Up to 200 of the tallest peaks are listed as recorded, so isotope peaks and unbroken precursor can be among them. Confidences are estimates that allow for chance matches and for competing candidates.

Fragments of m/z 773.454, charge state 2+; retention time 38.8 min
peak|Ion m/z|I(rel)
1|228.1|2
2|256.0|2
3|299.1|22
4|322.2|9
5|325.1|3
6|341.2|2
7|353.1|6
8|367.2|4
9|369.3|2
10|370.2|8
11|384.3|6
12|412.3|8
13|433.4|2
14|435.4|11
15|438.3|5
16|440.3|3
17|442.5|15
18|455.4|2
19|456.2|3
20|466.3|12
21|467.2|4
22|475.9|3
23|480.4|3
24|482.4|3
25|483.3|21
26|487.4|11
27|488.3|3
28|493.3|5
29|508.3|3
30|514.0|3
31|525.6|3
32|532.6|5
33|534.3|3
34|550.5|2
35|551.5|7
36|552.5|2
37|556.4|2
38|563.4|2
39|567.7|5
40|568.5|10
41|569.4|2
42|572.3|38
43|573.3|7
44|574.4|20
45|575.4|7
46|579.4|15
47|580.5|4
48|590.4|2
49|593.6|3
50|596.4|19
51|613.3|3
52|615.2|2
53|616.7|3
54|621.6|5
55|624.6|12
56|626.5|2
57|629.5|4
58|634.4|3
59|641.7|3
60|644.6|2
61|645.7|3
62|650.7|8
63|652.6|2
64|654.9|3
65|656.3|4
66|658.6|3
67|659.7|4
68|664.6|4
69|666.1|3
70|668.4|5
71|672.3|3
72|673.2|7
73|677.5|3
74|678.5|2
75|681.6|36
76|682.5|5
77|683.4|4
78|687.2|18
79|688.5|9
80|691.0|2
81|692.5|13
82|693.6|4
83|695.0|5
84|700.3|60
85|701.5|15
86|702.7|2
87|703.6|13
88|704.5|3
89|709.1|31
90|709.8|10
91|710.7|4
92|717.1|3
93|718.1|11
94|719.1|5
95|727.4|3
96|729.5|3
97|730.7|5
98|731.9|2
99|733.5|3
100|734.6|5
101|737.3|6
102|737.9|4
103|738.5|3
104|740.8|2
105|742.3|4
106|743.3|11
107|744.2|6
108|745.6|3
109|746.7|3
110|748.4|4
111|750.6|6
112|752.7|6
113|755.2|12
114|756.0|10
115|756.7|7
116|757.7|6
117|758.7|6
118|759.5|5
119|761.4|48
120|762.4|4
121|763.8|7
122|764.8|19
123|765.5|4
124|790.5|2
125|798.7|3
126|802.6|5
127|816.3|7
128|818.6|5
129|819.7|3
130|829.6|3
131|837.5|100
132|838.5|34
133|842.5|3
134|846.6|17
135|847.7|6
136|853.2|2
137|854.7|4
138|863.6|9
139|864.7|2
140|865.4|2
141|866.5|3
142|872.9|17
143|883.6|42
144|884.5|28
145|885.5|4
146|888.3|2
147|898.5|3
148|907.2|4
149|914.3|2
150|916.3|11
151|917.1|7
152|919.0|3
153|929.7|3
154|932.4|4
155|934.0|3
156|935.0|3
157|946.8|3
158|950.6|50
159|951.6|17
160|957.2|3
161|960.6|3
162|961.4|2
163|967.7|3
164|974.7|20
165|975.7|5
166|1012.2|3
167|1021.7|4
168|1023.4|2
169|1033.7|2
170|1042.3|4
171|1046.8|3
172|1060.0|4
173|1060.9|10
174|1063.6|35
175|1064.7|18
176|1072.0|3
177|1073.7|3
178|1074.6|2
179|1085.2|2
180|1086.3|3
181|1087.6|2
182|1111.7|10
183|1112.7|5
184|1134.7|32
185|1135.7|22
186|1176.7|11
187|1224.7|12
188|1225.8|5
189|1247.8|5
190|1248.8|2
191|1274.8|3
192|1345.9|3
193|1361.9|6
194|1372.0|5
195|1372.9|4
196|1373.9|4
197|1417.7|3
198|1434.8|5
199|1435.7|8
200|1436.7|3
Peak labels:
y6: 837.5
y5: 700.3
y7: 950.6
y4: 572.3
y11++: 681.6
y8: 1063.6
y6 M+1: 838.5
y9: 1134.7
y9 M+1: 1135.7
b3: 299.1
b5: 483.3
b9: 974.7
parent-H2O++: 764.8
b6: 596.4
y8 M+1: 1064.7
y7 M+1: 951.6
b8: 846.6
b6-NH3: 579.4
y5 M+1: 701.5
b7-NH3: 692.5
y10++: 624.6
b5-NH3: 466.3
b11: 1224.7
y3: 435.4
b10: 1111.7
y2: 322.2
b4: 412.3
y4 M+1: 573.3
b8 M+1: 847.7
y11: 1361.9
b11 M+1: 1225.8
b10 M+1: 1112.7
y10: 1247.8
b9 M+1: 975.7
b6-NH3 M+1: 580.5
b5-NH3 M+1: 467.2
b7-NH3 M+1: 693.6
y10 M+1: 1248.8
Suggested sequence: AINIALLHQHIFR - 0.99
Matched intensity: 45% | Bonds covered: 10 of 12 | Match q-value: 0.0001 | From protein: TRUD domain-containing protein (TB927.1.1600, Q4GZ59) | Taxon: Trypanosoma brucei | Precursor neutral mass: 1544.893 Da

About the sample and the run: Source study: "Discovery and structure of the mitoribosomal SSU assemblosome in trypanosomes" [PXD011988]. Sampled organism(s): Trypanosoma brucei brucei TREU927. Sample conditions: strain: TREU927; material: affinity-purified mitoribosomal small subunit assembly intermediate. The digesting enzyme was trypsin. The measurements were made on LTQ Orbitrap Elite. Expect fragment mass errors of up to 0.5 m/z.